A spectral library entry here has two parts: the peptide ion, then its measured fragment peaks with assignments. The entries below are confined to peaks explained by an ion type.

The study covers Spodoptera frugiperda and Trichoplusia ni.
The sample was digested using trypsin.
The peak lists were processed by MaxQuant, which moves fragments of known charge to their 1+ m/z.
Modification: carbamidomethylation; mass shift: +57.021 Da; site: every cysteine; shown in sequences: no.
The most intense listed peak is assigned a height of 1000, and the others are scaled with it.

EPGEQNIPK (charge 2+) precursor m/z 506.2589
129.1025,434 [y1-H2O]
130.0865,258 [y1-NH3]
147.1129,413 [y1]
199.1077,59 [a2]
209.0919,560 [b2-H2O]
226.1550,195 [y2-H2O]
244.1658,1000 [y2]
297.1201,64 [GEQ-H2O internal]
315.1295,84 [GEQ internal]
356.1935,69 [QNI internal]
357.2487,49 [y3]
395.1581,57 [b4-H2O]
429.1729,68 [GEQN internal]
582.3265,74 [y5-NH3]
599.3516,62 [y5]
785.4117,137 [y7]
ID confidence: 0.99

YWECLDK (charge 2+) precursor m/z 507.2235
129.1024,190 [y1-H2O]
130.0864,132 [y1-NH3]
136.0757,1000 [immonium Y]
147.1128,202 [y1]
159.0917,158 [immonium W]
262.1396,152 [y2]
322.1551,182 [a2]
350.1503,33 [b2]
375.2238,84 [y3]
389.1480,54 [CLD internal]
476.1598,54 [WEC internal]
535.2546,131 [y4]
646.2858,88 [y5-H2O]
664.2968,186 [y5]
850.3748,128 [y6]
ID confidence: 0.99

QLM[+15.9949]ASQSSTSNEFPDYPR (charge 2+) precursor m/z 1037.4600
120.0810,26 [immonium F]
175.1191,213 [y1]
191.0850,67 [M[+15.9949]A-CO internal]
213.0862,42 [PD internal]
214.1550,202 [a2]
216.0987,72 [SQ internal]
219.0799,144 [M[+15.9949]A internal]
224.1392,147 [b2-H2O]
242.1498,161 [b2]
255.1454,103 [y2-NH3]
261.1262,35 [LM[+15.9949] internal]
272.1718,438 [y2]
288.1013,32 [M[+15.9949]AS-H2O internal]
303.1301,31 [SQS internal]
306.1106,37 [M[+15.9949]AS internal]
325.1862,94 [b3-CH4SO]
360.1577,27 [FPD internal]
371.1751,107 [b3-H2O]
372.1584,938 [b3-NH3]
389.1854,125 [b3]
418.2110,31 [y3-NH3]
435.2351,1000 [y3]
442.2122,49 [b4-H2O]
443.1959,169 [b4-NH3]
529.2464,33 [b5-H2O]
530.2292,89 [b5-NH3]
547.2546,31 [b5]
550.2651,43 [y4]
630.2867,70 [y5-NH3]
647.3148,881 [y5]
745.3154,59 [b7-NH3]
794.3828,350 [y6]
923.4265,102 [y7]
1019.4508,61 [b10-H2O]
1124.4989,205 [y9]
1225.5494,217 [y10]
1294.5627,36 [y11-H2O]
1312.5787,303 [y11]
1381.6071,53 [y12-H2O]
1399.6115,499 [y12]
1509.6721,28 [y13-H2O]
1510.6576,69 [y13-NH3]
1527.6659,97 [y13]
1596.6852,35 [y14-H2O]
1614.7042,232 [y14]
1685.7432,111 [y15]
ID confidence: 0.99

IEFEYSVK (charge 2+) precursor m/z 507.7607
120.0810,870 [immonium F]
129.1024,659 [y1-H2O]
130.0864,277 [y1-NH3]
136.0758,411 [immonium Y]
147.1129,623 [y1]
215.1391,1000 [a2]
243.1339,359 [b2]
246.1813,199 [y2]
333.2133,368 [y3]
388.1499,98 [EFE-H2O internal]
406.1613,87 [EFE internal]
440.1820,106 [FEY internal]
496.2770,361 [y4]
527.2142,82 [FEYS internal]
625.3187,142 [y5]
772.3896,498 [y6]
883.4194,89 [y7-H2O]
901.4284,252 [y7]
ID confidence: 0.99